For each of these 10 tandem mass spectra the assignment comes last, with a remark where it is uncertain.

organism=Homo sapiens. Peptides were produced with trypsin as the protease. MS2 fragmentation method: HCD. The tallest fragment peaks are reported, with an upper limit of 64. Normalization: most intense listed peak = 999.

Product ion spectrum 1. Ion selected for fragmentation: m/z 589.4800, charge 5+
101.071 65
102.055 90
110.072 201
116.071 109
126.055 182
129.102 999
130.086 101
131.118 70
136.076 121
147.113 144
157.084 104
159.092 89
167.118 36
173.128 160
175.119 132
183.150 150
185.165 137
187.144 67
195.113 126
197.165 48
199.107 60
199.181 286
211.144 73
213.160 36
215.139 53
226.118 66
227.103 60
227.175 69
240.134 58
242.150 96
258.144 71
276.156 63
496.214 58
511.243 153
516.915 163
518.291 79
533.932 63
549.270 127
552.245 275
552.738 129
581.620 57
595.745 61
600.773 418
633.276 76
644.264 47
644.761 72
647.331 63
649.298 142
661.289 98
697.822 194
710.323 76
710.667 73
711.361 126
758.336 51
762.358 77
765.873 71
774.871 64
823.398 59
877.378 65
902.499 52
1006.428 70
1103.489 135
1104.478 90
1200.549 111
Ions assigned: y1 at 147.113; y2 at 276.156; y4 at 518.291; y5 at 647.331; y6 at 762.358; y7 at 877.378; y8 at 1006.428; y9 at 1103.489; y9(2+) at 552.245; y10 at 1200.549; y10(2+) at 600.773; y11(2+) at 649.298; y12(2+) at 697.822; b12(2+) at 774.871; b12(3+) at 516.915; b13(2+) at 823.398; b13(3+) at 549.270; b14(3+) at 581.620; y1-18 at 129.102; y1-17 at 130.086; y2-18 at 258.144; b2-17 at 211.144; b12-18(2+) at 765.873; int HKDD at 496.214; imm(Q) at 101.071; imm(E) at 102.055; imm(H) at 110.072; imm(W) at 159.092
Sequences that fit: {"KVIQWC[+57.0215]THHKDDPPPPEDDENKEK isolated at M+1": 0.90}
Monoisotopic mass: 2941.3665 Da
Protein: S-phase kinase-associated protein 1 (SKP1, P63208)
Neutral mass: 2942.364 Da (M+1 peak)

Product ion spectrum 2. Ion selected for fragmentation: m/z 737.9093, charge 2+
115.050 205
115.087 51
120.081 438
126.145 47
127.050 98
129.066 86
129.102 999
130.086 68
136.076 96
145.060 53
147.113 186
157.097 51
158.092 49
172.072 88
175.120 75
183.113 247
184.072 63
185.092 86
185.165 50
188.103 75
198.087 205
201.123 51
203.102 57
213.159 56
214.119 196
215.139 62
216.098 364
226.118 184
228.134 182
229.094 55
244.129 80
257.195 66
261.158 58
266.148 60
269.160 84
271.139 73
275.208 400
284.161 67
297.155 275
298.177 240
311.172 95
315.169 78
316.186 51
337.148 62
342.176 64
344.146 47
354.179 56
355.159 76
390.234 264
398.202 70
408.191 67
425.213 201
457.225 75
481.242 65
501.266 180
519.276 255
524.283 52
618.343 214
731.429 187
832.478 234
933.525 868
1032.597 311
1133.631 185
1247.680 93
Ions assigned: y1 at 147.113; y2 at 275.208; y3 at 390.234; y4 at 519.276; y5 at 618.343; y6 at 731.429; y7 at 832.478; y8 at 933.525; y9 at 1032.597; y10 at 1133.631; y11 at 1247.680; b2 at 129.066; b3 at 228.134; b4 at 342.176; y1-18 at 129.102; y1-17 at 130.086; y2-18 at 257.195; y4-18 at 501.266; b5-18 at 425.213; b6-18 at 524.283; int GV at 157.097; int TV-18 at 183.113; int TT-18 at 185.092; int LV-28 at 185.165; int NT-28 at 188.103; int NT-18 at 198.087; int TV at 201.123; int TT at 203.102; int LV at 213.159; int VN at 214.119; int TL at 215.139; int NT at 216.098; int N[+0.9840]K at 244.129; int GVN at 271.139; int VNT-18 at 297.155; int TTL-18 at 298.177; int VNT at 315.169; int TTL at 316.186; int VEN[+0.9840] at 344.146
Sequences that fit: {"AGVNTVTTLVEN[+0.9840]KK": 0.99}
Monoisotopic mass: 1473.8039 Da
Precursor mass error: +0.1 ppm
Protein: Large ribosomal subunit protein eL8 (RPL7A, P62424)
Neutral mass: 1473.804 Da

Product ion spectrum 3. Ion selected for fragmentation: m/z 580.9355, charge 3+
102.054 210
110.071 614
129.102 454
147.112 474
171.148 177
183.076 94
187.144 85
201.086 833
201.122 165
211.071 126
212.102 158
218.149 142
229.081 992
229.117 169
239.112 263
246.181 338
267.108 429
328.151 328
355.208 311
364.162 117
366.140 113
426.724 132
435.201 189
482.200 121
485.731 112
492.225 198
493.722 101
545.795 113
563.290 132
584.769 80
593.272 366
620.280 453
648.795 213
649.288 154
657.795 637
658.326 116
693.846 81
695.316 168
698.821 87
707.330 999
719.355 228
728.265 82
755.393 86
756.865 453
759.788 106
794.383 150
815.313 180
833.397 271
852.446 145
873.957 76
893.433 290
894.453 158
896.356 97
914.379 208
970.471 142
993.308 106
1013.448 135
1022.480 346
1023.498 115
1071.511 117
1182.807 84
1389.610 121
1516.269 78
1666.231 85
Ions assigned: y1 at 147.112; y2 at 218.149; y4 at 435.201; y5 at 492.225; y7 at 620.280; y8 at 719.355; y9 at 833.397; y10(2+) at 485.731; y11 at 1071.511; y12(2+) at 593.272; y13(2+) at 657.795; y14(2+) at 707.330; y15(2+) at 756.865; b2 at 229.081; b3 at 328.151; y1-18 at 129.102; y2-17 at 201.122; y12-17(2+) at 584.769; y13-18(2+) at 648.795; y13-17(2+) at 649.288; y14-17(2+) at 698.821; b2-18 at 211.071; a2 at 201.086; int EV at 229.117; int TH at 239.112; int ENTH at 482.200; imm(E) at 102.054; imm(H) at 110.071
Sequences that fit: {"[+42.0106]-GEVVENTHNVGAGGC[+57.0215]AK": 0.99}
Monoisotopic mass: 1739.7897 Da
Precursor mass error: -2.9 ppm
Protein: Gastrokine-2 (GKN2, Q86XP6)
Neutral mass: 1739.785 Da

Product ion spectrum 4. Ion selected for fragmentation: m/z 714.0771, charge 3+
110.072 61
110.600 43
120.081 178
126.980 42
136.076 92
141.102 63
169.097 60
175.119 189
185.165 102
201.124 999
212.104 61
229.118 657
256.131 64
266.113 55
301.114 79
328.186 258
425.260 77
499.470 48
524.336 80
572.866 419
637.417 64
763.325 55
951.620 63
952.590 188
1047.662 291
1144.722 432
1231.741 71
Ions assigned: y1 at 175.119; y3 at 425.260; y4 at 524.336; y5 at 637.417; y9 at 1047.662; y10 at 1144.722; y10(2+) at 572.866; y11 at 1231.741; b2 at 229.118; b3 at 328.186; a2 at 201.124; int PA-28 at 141.102; int PA at 169.097; int NP at 212.104; int PAS at 256.131; int N[+0.9840]AN at 301.114; imm(H) at 110.072
Sequences that fit: {"DIVIN[+0.9840]ANPASPPLSLLVLHR": 0.45, "DIVINAN[+0.9840]PASPPLSLLVLHR": 0.45}
Same sequence; the site is what is uncertain.
Protein: Aminoacyl tRNA synthase complex-interacting multifunctional protein 2 (AIMP2, Q13155)
Neutral mass: 2139.209 Da

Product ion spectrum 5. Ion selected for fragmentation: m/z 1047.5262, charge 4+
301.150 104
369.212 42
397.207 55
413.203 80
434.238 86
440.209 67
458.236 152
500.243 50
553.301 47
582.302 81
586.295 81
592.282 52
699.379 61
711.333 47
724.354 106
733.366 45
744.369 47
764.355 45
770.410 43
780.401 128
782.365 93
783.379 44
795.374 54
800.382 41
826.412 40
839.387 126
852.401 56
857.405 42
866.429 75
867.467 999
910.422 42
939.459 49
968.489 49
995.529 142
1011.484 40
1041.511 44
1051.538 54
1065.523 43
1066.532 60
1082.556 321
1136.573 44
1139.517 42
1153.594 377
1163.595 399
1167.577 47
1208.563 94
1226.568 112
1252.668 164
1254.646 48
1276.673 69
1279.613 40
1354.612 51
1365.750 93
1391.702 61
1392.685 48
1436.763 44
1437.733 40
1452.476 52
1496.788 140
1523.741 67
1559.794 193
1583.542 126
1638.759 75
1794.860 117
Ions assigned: y4 at 458.236; y5 at 586.295; y6 at 699.379; y7 at 770.410; y8 at 867.467; y8(2+) at 434.238; y9 at 995.529; y10 at 1082.556; y11 at 1153.594; y12 at 1252.668; y13 at 1365.750; y14 at 1496.788; b7 at 800.382; b8 at 857.405; b12 at 1226.568; b15 at 1523.741; b16 at 1638.759; y10-17 at 1065.523; y11-17 at 1136.573; b6-18 at 711.333; b7-18 at 782.365; b8-18 at 839.387; b12-18 at 1208.563; int PLSD at 413.203; int PDVQI at 553.301; y10-17+i at 1066.532
Sequences that fit: {"YTLSYTAGPQGSPLSDPDVQITGNNIMLVASQPALQGPER isolated at M+1": 0.85}
Monoisotopic mass: 4185.0688 Da
Protein: Basement membrane-specific heparan sulfate proteoglycan core protein (HSPG2, P98160)
Neutral mass: 4186.076 Da (M+1 peak)

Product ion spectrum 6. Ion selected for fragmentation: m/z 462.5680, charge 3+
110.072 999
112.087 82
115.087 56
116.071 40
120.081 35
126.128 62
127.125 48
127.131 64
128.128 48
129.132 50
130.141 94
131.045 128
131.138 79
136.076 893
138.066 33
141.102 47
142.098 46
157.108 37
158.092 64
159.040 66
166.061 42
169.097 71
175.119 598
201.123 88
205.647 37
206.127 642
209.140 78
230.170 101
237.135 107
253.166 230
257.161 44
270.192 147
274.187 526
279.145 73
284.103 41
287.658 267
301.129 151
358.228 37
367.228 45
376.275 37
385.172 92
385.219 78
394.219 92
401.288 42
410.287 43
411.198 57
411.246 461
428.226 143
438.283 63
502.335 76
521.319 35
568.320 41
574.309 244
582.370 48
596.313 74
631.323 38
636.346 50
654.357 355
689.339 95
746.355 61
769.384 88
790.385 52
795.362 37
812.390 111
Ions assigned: y1 at 175.119; y2 at 274.187; y3 at 411.246; y3(2+) at 206.127; y4 at 574.309; y4(2+) at 287.658; y5 at 689.339; y6 at 790.385; b1 at 159.040; b3 at 428.226; b5 at 596.313; b7 at 812.390; y1-18 at 157.108; y1-17 at 158.092; y2-17 at 257.161; y3-17 at 394.219; y4-17(2+) at 279.145; b3-17 at 411.198; b7-17 at 795.362; a1 at 131.045; a5 at 568.320; int PA-28 at 141.102; int PA at 169.097; int HV-28 at 209.140; int HV at 237.135; int LR at 270.192; int YH at 301.129; int PATD at 385.172; int LRPA at 438.283; imm(H) at 110.072; imm(R-17) at 112.087; imm(Y) at 136.076
Sequences that fit: {"[+43.0058]-DLRPATDYHVR": 0.99}
Monoisotopic mass: 1384.6848 Da
Precursor mass error: -1.9 ppm
Protein: Fibronectin type III domain-containing protein 3B (FNDC3B, Q53EP0)
Neutral mass: 1384.682 Da

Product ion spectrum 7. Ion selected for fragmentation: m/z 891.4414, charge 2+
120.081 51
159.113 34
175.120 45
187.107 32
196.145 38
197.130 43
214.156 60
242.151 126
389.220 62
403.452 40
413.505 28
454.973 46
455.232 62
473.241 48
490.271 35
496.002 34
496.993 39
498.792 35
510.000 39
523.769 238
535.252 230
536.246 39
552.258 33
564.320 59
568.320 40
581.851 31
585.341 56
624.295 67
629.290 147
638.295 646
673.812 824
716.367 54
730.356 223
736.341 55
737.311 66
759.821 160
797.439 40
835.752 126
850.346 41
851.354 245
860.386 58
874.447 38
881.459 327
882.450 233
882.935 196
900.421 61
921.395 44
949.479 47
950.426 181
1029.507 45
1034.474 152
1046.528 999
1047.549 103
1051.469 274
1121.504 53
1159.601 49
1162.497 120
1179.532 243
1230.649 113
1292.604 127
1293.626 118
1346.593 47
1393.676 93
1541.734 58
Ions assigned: y1 at 175.120; y5 at 535.252; y7 at 737.311; y8 at 851.354; y9 at 950.426; y10 at 1051.469; y11 at 1179.532; y12 at 1292.604; y13 at 1393.676; b2 at 242.151; b3 at 389.220; b4 at 490.271; y11-17 at 1162.497; y12-17(2+) at 638.295; b4-17 at 473.241; b5-18 at 585.341; a2 at 214.156; p-18(2+) at 882.450; p-17(2+) at 882.935; imm(F) at 120.081
Sequences that fit: {"QLFTLQTVNSN[+0.9840]GTSDR": 0.99}
Monoisotopic mass: 1780.8592 Da
Precursor mass error: +5.1 ppm
Protein: Ubiquitin carboxyl-terminal hydrolase 11 (USP11, P51784)
Neutral mass: 1780.868 Da

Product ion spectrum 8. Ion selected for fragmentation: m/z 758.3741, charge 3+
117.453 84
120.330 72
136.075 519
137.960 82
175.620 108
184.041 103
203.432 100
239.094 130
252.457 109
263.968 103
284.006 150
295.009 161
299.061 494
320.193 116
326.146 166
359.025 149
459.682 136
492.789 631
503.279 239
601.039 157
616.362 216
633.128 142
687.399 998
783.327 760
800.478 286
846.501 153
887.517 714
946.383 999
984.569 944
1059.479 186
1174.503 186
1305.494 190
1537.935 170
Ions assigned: y5 at 503.279; y6 at 616.362; y7 at 687.399; y8 at 800.478; y9 at 887.517; y10 at 984.569; y10(2+) at 492.789; b3 at 326.146; b7 at 783.327; b8 at 946.383; b9 at 1059.479; b10 at 1174.503; imm(Y) at 136.075
Sequences that fit: {"TSHVENDYIDNPSLALTTGPK isolated at M+1": 0.90}
Monoisotopic mass: 2271.1019 Da
Protein: Protein sprouty homolog 4 (SPRY4, Q9C004)
Neutral mass: 2272.100 Da (M+1 peak)

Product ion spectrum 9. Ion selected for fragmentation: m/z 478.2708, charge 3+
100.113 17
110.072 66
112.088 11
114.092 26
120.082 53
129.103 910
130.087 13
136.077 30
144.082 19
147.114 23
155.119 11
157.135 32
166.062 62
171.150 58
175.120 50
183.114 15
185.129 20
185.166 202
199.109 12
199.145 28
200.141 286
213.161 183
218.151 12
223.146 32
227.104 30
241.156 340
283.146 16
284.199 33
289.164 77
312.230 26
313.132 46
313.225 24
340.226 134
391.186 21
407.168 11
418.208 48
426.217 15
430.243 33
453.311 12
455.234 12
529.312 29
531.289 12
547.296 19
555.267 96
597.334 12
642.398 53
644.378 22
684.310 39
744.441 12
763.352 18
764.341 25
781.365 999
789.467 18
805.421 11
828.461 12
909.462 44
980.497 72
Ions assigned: y1 at 175.120; y2 at 289.164; y3 at 418.208; y4 at 555.267; y5 at 684.310; y6 at 781.365; y6(2+) at 391.186; y7 at 909.462; y7(2+) at 455.234; y6-18 at 763.352; y6-17 at 764.341; a1 at 114.092; a2 at 185.129; a3 at 284.199; int VLV at 312.230; imm(H) at 110.072; imm(R-17) at 112.088
Sequences that fit: {"[+42.0106]-VAVLVKPEHENR": 0.98}
Monoisotopic mass: 1431.7834 Da
Precursor mass error: +5.0 ppm
Protein: Phosphatidylinositol 3,4,5-trisphosphate 5-phosphatase 2 (INPPL1, O15357)
Neutral mass: 1431.791 Da

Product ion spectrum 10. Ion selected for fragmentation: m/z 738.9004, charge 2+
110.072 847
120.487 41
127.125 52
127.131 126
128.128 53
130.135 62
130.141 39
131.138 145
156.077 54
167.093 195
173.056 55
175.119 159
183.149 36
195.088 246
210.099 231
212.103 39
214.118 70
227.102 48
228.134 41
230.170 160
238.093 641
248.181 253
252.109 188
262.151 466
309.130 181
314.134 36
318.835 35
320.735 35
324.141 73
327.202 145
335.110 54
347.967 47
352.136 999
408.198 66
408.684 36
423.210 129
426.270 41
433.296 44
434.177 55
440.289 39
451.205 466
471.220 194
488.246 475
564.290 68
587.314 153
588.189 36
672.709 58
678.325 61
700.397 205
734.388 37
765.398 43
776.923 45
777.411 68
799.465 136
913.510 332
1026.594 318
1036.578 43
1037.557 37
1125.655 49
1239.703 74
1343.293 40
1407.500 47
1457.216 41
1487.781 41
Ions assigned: y1 at 175.119; y2 at 262.151; y4 at 488.246; y5 at 587.314; y6 at 700.397; y7 at 799.465; y8 at 913.510; y9 at 1026.594; y10 at 1125.655; y11 at 1239.703; b2 at 238.093; b3 at 352.136; b4 at 451.205; b5 at 564.290; b6 at 678.325; y4-17 at 471.220; b3-17 at 335.110; b4-17 at 434.177; a2 at 210.099; a3 at 324.141; a4 at 423.210; int NV at 214.118; int PE at 227.102; int IN at 228.134; int HN at 252.109; int PES at 314.134; int NVI at 327.202; int VINV at 426.270; int INVI at 440.289; imm(H) at 110.072
Sequences that fit: {"[+43.0058]-GHNVINVIVPESR": 0.99}
Monoisotopic mass: 1475.7845 Da
Precursor mass error: +1.2 ppm
Protein: Matrix remodeling-associated protein 8 (MXRA8, Q9BRK3)
Neutral mass: 1475.786 Da